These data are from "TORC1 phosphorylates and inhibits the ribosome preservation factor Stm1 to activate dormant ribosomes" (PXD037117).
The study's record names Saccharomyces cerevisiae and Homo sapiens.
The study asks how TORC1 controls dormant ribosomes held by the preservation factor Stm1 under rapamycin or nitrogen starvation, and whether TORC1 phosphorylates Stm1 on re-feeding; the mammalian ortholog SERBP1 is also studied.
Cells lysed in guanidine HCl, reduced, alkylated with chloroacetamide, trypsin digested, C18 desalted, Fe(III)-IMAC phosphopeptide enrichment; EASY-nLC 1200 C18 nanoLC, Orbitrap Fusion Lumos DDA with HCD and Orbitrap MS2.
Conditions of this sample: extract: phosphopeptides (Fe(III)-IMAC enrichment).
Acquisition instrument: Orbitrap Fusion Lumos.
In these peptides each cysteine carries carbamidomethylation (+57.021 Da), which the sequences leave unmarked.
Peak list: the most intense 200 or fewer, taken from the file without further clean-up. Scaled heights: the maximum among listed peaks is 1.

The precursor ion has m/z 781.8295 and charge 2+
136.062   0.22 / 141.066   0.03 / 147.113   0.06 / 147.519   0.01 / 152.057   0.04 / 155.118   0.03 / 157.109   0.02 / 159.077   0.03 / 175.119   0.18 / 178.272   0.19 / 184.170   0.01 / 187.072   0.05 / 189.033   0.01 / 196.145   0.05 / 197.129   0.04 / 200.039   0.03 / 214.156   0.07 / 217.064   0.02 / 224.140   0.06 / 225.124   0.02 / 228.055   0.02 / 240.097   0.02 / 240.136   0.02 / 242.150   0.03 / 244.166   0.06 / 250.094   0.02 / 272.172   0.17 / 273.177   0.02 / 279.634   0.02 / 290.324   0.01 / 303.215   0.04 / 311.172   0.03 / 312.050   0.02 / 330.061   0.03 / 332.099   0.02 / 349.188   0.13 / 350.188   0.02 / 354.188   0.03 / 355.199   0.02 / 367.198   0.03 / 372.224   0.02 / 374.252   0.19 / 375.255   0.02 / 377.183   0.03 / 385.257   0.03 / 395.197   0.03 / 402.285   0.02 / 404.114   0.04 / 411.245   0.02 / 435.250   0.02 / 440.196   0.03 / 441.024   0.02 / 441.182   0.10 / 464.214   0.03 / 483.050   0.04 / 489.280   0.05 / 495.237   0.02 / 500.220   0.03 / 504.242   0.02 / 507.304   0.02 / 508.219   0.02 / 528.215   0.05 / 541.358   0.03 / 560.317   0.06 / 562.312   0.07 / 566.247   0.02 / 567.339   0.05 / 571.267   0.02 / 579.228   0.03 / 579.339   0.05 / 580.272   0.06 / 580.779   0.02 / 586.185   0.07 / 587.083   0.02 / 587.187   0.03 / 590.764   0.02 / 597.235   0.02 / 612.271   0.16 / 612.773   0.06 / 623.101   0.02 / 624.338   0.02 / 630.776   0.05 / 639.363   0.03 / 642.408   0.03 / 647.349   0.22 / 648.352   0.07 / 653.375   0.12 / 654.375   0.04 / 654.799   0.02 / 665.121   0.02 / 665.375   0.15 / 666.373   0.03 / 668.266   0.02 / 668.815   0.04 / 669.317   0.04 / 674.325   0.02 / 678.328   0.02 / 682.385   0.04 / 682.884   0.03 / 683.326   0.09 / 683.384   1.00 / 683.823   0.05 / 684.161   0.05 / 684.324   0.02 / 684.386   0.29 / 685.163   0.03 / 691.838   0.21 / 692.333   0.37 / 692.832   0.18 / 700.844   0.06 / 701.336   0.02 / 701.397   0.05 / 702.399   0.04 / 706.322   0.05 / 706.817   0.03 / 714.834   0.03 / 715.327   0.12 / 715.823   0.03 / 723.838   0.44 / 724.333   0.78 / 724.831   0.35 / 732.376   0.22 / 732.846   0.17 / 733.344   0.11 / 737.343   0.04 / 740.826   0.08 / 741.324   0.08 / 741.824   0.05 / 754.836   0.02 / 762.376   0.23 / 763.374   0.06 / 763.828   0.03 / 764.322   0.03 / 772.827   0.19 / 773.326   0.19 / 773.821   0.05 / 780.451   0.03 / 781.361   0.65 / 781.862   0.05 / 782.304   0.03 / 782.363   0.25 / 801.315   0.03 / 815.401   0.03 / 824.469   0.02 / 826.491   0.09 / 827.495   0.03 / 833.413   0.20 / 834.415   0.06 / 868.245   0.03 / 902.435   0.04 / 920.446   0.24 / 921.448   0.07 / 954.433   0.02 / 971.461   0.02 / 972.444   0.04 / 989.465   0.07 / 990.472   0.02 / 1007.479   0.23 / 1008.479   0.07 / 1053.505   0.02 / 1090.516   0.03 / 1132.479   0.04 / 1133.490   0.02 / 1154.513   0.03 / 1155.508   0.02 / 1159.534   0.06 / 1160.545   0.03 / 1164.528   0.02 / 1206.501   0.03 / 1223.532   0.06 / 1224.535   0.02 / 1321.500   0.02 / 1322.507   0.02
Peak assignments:
ion	m/z
y(1)-H2O	157.109
y(1)	175.119
a(2)	214.156
b(2)-H2O	224.140
b(2)-NH3	225.124
b(2)	242.150
y(2)	303.215
b(3)-H3PO4	311.172
y(3)	374.252
y(3)+i	375.255
y(4)	489.280
y(10)-H2O^2	495.237
y(10)^2	504.242
y(5)	560.317
b(5)-CH4SO	579.228
y(12)-H3PO4^2	612.271
y(12)-H3PO4^2+i	612.773
y(6)	647.349
y(6)+i	648.352
y(13)-H3PO4^2	668.815
y(13)-H3PO4^2+i	669.317
prec-H3PO4^2	732.846
prec-H3PO4^2+i	733.344
y(7)	762.376
y(7)+i	763.374
prec-H2O^2	772.827
prec-H2O^2+i	773.326
prec-H2O^2+2i	773.821
y(8)-H2O	815.401
y(8)	833.413
y(8)+i	834.415
y(9)-H2O	902.435
y(9)	920.446
y(9)+i	921.448
y(10)-H2O	989.465
y(10)-H2O+i	990.472
y(10)	1007.479
y(10)+i	1008.479
y(11)-CH4SO	1090.516
y(11)	1154.513
y(11)+i	1155.508
y(12)-H3PO4	1223.532
y(12)-H3PO4+i	1224.535
Match: QLS[+79.9663]M[+15.9949]SSADSADAKR
How sure: 0.98
Alternatives: none found
Mods: phosphorylation on S3 and oxidation on M4; Calculated monoisotopic mass: 1561.6444 Da; Bond coverage: 12 of 13; Neutral mass: 1561.644 Da